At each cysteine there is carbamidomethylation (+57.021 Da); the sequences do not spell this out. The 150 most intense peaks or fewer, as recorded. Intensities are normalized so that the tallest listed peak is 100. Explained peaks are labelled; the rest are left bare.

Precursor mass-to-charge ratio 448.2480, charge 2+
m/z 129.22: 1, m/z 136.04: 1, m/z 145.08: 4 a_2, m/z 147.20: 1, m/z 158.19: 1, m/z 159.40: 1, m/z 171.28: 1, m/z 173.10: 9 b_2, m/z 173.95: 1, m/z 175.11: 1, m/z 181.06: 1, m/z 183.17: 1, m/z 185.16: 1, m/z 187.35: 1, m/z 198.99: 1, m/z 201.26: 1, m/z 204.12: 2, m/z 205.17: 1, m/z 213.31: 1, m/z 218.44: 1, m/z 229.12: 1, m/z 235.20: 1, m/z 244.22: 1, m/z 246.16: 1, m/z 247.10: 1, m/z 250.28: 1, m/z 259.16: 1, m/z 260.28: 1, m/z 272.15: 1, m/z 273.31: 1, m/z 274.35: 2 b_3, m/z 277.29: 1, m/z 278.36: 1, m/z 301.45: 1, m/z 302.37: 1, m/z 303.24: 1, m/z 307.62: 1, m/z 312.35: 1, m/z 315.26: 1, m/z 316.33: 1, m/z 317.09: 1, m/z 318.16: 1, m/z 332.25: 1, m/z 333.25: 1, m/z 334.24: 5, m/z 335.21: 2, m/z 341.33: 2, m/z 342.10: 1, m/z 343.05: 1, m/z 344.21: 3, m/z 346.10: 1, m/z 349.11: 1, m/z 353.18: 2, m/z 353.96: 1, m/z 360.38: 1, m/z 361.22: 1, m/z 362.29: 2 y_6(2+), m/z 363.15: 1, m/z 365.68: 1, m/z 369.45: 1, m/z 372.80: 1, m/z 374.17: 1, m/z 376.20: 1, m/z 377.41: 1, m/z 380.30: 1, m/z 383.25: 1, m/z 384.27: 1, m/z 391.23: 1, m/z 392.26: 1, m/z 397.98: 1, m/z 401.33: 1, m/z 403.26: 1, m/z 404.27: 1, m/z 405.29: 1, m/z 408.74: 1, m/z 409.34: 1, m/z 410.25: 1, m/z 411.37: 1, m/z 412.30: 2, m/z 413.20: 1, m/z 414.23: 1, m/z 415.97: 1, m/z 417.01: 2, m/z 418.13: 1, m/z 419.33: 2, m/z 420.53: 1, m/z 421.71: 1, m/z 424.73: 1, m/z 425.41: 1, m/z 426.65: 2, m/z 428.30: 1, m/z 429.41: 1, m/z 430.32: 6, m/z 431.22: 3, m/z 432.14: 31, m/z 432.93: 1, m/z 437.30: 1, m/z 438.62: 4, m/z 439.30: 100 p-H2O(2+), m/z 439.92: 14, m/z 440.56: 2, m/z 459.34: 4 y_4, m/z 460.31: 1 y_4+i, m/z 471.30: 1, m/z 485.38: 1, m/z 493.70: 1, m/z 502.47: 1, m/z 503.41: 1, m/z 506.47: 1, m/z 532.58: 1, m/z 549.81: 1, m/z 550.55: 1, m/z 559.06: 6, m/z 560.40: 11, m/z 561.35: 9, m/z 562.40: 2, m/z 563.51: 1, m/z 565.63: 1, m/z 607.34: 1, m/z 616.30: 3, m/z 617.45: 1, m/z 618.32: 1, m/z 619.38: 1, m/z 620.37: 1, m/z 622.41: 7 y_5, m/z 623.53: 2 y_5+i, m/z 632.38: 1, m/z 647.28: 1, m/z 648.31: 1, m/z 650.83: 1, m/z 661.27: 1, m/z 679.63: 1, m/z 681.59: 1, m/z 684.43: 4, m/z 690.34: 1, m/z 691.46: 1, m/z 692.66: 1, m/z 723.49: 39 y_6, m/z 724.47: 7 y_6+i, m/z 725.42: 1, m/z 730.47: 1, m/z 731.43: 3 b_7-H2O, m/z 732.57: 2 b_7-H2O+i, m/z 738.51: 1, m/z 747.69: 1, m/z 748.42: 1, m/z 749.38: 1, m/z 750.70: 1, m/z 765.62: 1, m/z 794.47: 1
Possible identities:
#1 TATYIQAK - probable
Precursor mass error: +0.4 ppm
Bond coverage: 3 of 7
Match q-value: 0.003
Species: Thermaerobacillus caldiproteolyticus
Observed mass: 894.481 Da
Termini: one end was not made by the enzyme
Residues the ladder does not order: T1-A2, I5-K8

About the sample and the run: Material from Thermaerobacillus caldiproteolyticus was analysed. The sample: strain: 1A02591; material: culture supernatant (secretome); medium: casein medium (0.3% casein, 0.2% yeast extract, artificial seawater, pH 7.5); time: 12 h growth at 55°C; extract: TCA/acetone precipitated proteins, trypsin digest; genome: JAEILW000000000. Enzyme: trypsin. Acquisition: CID on LTQ Orbitrap Elite. The fragment scans are low resolution (about ±0.5 m/z).